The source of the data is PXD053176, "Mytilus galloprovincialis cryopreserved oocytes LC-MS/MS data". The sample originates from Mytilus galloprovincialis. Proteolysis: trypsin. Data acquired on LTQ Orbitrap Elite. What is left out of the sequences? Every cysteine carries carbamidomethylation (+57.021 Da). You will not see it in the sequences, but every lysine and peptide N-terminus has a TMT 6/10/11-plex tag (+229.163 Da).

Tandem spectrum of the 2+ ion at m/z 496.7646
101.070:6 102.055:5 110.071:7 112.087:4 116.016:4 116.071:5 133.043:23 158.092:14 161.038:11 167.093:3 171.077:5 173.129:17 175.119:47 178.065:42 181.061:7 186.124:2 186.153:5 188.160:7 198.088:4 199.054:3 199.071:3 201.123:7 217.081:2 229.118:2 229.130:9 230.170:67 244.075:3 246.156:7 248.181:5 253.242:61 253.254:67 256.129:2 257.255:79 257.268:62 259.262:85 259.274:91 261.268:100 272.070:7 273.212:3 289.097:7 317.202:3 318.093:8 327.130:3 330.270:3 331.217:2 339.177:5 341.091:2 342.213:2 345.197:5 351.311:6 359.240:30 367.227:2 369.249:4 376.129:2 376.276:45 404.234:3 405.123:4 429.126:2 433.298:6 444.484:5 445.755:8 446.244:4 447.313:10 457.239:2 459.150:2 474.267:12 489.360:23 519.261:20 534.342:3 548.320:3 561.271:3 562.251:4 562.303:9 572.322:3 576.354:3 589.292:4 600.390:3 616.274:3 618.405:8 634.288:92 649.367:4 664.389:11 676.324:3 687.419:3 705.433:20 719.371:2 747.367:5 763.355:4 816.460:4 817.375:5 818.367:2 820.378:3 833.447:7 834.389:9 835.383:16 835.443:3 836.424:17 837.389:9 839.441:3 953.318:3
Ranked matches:
1. SSN[+0.9840]DIAR | very strong
Mods: deamidation on N3
Monoisotopic mass: 991.5137 Da
Mass error: +0.9 ppm
Measured neutral mass: 991.515 Da
Annotated peaks: 112.09 (R-NH3 immonium), 158.09 (y1-NH3), 175.12 (y1), 229.13 (y2-NH3), 230.17 (intact tag), 246.16 (y2), 317.20 (b1), 342.21 (y3-NH3), 359.24 (y3), 404.23 (b2), 457.24 (y4-NH3), 474.27 (y4), 519.26 (b3), 589.29 (y5), 616.27 (b4-H2O), 634.29 (b4), 676.32 (y6), 747.37 (b5)